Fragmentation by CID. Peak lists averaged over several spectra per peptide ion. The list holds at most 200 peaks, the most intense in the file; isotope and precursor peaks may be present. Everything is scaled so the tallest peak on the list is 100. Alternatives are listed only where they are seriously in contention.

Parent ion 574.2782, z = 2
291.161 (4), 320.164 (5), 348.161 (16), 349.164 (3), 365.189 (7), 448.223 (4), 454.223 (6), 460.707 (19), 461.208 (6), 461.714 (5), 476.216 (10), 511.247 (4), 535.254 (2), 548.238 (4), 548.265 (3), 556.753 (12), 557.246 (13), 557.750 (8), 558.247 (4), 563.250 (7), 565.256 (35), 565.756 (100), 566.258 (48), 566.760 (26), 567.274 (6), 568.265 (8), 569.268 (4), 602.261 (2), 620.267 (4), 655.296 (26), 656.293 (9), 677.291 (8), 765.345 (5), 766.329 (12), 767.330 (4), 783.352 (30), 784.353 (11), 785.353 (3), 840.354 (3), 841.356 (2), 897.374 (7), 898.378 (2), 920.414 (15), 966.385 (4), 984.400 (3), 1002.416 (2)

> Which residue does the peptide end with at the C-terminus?
Residue: lysine (K).

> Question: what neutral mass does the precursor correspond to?
Applying (m/z − 1.00728) × 2 yields 1146.542 Da.

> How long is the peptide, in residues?
11 residues in total.

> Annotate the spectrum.
291.161: y3 +GSK, 454.223: y4 +Y, 511.247: y5 +G, 568.265: y6 +G, 655.296: y7 +S, 783.352: y8 +Q, 920.414: y9 +H, 460.707: y9 2+, 365.189: b3 +QVH, 765.345: y8-H2O, 766.329: y8-NH3, 348.161: b3-NH3, 476.216: b4-NH3, 563.250: b5-NH3, 620.267: b6-NH3, 677.291: b7-NH3, 840.354: b8-NH3, 897.374: b9-NH3, 984.400: b10-NH3, 565.756: precursor-NH3 2+, 349.164: b3-NH3 iso1, 461.208: y9 2+ iso1, 461.714: y9 2+ iso2, 566.258: precursor-NH3 2+ iso1, 566.760: precursor-NH3 2+ iso2, 569.268: y6 iso1, 656.293: y7 iso1, 767.330: y8-NH3 iso1, 784.353: y8 iso1, 785.353: y8 iso2, 841.356: b8-NH3 iso1, 898.378: b9-NH3 iso1

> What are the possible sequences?
1. QVHQSGGYGSK (0.99)

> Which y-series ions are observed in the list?
y3, y4, y5, y6, y7, y8 and y9.

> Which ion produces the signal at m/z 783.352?
m/z 783.352 is y8: the last 8 residues (QSGGYGSK), charge 1+.

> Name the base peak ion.
m/z 565.756 represents precursor-NH3 2+, namely the whole peptide after loss of ammonia.

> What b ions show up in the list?
b3.